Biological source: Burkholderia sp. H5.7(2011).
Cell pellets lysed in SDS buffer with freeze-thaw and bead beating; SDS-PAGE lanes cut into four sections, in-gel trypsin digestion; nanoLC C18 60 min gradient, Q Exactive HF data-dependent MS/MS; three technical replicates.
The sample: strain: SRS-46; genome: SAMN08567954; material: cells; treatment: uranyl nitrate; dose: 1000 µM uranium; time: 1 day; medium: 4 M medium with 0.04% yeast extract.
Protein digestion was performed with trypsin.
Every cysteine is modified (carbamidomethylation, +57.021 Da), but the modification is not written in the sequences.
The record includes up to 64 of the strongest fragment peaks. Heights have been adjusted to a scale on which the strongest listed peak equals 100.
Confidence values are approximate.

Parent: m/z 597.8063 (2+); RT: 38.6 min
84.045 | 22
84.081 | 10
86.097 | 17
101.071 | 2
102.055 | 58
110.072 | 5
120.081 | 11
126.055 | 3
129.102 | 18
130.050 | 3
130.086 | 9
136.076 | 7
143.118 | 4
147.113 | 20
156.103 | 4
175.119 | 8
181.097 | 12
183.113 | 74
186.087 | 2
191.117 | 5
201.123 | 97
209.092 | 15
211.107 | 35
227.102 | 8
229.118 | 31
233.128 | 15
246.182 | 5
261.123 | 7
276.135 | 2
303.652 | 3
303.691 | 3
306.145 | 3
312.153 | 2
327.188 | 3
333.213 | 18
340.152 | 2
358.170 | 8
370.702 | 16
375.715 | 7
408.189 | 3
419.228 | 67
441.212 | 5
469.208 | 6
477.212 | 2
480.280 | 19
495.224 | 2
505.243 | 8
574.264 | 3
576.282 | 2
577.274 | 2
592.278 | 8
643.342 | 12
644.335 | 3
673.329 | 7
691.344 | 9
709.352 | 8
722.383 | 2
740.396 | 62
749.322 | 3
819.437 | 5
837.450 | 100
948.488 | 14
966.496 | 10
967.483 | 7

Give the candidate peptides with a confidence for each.
EVEPPYFSVK - 0.99

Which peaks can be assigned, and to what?
| m/z | ion |
|---|---|
| 147.113 | y1 +K |
| 246.182 | y2 +V |
| 333.213 | y3 +S |
| 480.280 | y4 +F |
| 643.342 | y5 +Y |
| 740.396 | y6 +P |
| 370.702 | y6^2 |
| 837.450 | y7 +P |
| 419.228 | y7^2 |
| 966.496 | y8 +E |
| 229.118 | b2 +EV |
| 129.102 | y1-H2O |
| 130.086 | y1-NH3 |
| 722.383 | y6-H2O |
| 819.437 | y7-H2O |
| 948.488 | y8-H2O |
| 211.107 | b2-H2O |
| 340.152 | b3-H2O |
| 102.055 | a1 |
| 201.123 | a2 |
| 209.092 | int(EP-H2O) |
| 227.102 | int(EP) |
| 233.128 | int(PY-CO) |
| 261.123 | int(PY) |
| 408.189 | int(PYF) |
| 495.224 | int(PYFS) |
| 505.243 | int(PPYF) |
| 592.278 | int(PPYFS) |
| 691.344 | int(PPYFSV) |
| 84.045 | imm(E-H2O) |
| 84.081 | imm(K-NH3) |
| 120.081 | imm(F) |
| 136.076 | imm(Y) |

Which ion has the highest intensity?
You are looking at y7 at m/z 837.450, which corresponds to the last 7 residues (PPYFSVK), charge 1+.

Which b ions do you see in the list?
b2.

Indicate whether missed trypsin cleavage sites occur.
There are none.

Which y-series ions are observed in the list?
y1, y2, y3, y4, y5, y6, y7 and y8.